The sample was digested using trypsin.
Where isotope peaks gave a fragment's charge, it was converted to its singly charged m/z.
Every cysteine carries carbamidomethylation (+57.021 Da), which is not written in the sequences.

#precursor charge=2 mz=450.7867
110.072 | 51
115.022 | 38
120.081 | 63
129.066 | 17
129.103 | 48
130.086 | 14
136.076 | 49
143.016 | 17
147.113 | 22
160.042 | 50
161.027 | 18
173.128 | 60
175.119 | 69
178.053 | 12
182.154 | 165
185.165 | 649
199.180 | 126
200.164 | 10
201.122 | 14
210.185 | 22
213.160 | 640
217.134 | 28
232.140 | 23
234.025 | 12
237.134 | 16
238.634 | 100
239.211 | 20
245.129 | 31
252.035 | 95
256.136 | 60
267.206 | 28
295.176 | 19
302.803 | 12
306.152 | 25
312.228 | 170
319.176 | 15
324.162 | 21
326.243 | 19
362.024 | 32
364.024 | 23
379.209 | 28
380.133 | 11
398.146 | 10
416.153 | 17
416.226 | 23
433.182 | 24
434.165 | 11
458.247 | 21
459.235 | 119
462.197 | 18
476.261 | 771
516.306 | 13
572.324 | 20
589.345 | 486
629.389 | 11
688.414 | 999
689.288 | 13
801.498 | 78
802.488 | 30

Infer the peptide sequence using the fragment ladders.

From precursor m/z 450.7867 and charge 2+, the neutral mass comes to 899.559 Da.

Starting from water plus a proton (19.018), the y series reads from the C-terminus:
y1 175.119: +156.101 = R
y2 232.140: +57.021 = G
y3 379.209: +147.069 = F
y4 476.261: +97.052 = P
y5 589.345: +113.084 = L/I
y6 688.414: +99.069 = V
y7 801.498: +113.084 = L/I
From the final y ion to the full peptide (MH+): 99.07 = V

b series, read from the N-terminus, beginning at a proton (1.007):
b2 213.160: +212.153 = a gap that may be L/I + V (this step gives no order)
b3 312.228: +99.068 = V

The assignment is VLVLPFGR, and calculation gives its mass as 899.559 Da. Caveat: nothing in these steps tells L from I.

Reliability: confident
Peaks accounted for:
175.12 y1
232.14 y2
379.21 y3
476.26 y4
238.63 y4^2
589.35 y5
295.18 y5^2
688.41 y6
801.50 y7
213.16 b2
312.23 b3
459.24 y4-17
572.32 y5-17
185.17 a2
217.13 internal PF-28
245.13 internal PF
326.24 internal LVL
120.08 imm(F)